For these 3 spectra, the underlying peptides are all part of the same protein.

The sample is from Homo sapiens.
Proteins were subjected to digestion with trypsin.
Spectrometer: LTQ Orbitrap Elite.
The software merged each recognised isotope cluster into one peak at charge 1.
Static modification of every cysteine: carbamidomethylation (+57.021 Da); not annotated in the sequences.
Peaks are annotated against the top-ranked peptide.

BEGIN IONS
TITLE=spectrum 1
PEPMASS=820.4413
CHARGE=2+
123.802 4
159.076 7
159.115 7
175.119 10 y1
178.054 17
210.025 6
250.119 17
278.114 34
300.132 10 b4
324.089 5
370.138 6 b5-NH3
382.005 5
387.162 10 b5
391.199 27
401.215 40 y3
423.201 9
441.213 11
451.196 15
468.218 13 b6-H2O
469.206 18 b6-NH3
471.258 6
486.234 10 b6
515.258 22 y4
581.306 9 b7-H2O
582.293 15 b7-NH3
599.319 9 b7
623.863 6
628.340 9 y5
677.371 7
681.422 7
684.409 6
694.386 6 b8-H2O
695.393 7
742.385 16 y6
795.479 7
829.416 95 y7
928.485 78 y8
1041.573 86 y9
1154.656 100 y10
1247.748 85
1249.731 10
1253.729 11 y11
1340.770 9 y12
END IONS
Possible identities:
1. GAGNSVLLVSNLNPER, probability 99%

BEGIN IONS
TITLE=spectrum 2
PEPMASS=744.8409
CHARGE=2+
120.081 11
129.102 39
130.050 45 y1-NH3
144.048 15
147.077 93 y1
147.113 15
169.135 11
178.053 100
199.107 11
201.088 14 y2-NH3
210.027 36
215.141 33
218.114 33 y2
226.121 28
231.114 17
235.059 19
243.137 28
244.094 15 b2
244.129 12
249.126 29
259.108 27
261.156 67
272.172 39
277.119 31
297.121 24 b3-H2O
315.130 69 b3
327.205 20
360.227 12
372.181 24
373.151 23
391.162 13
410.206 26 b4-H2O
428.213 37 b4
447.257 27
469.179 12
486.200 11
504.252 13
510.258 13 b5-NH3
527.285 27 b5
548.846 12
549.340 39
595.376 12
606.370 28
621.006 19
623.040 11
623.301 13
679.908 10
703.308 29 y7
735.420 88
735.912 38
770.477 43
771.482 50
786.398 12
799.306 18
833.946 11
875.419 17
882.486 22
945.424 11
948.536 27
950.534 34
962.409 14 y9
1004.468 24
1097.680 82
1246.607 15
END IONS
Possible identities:
1. ENALVQMADGNQAQ, probability 98%

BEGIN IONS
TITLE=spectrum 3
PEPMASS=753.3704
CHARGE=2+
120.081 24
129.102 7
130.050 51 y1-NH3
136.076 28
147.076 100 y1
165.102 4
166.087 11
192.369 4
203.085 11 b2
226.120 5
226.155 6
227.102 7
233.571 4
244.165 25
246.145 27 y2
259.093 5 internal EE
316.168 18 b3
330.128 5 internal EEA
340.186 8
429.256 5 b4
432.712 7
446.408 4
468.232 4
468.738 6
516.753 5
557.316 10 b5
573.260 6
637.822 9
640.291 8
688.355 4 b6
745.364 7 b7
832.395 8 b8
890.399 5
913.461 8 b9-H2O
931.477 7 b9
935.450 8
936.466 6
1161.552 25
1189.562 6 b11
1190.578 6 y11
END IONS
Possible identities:
1. MALIQMGSVEEAVQ, probability 99%

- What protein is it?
  Polypyrimidine tract-binding protein 1 (PTBP1, P26599).

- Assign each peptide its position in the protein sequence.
  GAGNSVLLVSNLNPER (359-374), ENALVQMADGNQAQ (401-414), MALIQMGSVEEAVQ (519-532).

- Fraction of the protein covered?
  44 of the 557 residues, or 8%.